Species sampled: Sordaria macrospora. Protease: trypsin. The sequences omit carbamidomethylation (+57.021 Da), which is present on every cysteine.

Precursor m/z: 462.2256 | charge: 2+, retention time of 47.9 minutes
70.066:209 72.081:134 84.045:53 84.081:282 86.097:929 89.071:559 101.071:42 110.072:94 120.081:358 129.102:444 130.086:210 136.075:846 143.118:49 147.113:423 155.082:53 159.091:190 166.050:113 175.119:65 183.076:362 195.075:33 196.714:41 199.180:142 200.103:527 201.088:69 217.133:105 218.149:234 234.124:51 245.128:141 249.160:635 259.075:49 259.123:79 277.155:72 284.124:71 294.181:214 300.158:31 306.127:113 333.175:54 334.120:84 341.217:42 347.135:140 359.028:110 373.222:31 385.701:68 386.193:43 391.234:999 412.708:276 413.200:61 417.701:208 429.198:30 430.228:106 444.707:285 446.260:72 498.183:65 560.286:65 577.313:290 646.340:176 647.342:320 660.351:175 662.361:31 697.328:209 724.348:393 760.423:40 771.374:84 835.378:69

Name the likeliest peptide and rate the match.
AQM(+15.99)WPFK (prob. 99%)

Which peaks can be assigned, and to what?
147.113 = y1 +K; 294.181 = y2 +F; 391.234 = y3 +P; 577.313 = y4 +W; 724.348 = y5 +M(+15.99); 200.103 = b2 +AQ; 347.135 = b3 +M(+15.99); 129.102 = y1-H2O; 130.086 = y1-NH3; 277.155 = y2-NH3; 373.222 = y3-H2O; 560.286 = y4-NH3; 660.351 = y5-CH4SO; 835.378 = y6-NH3; 183.076 = b2-NH3; 430.228 = precursor-CH4SO++; 70.066 = immonium P; 84.045 = immonium Q-NH3; 84.081 = immonium K-NH3; 101.071 = immonium Q; 120.081 = immonium F; 159.091 = immonium W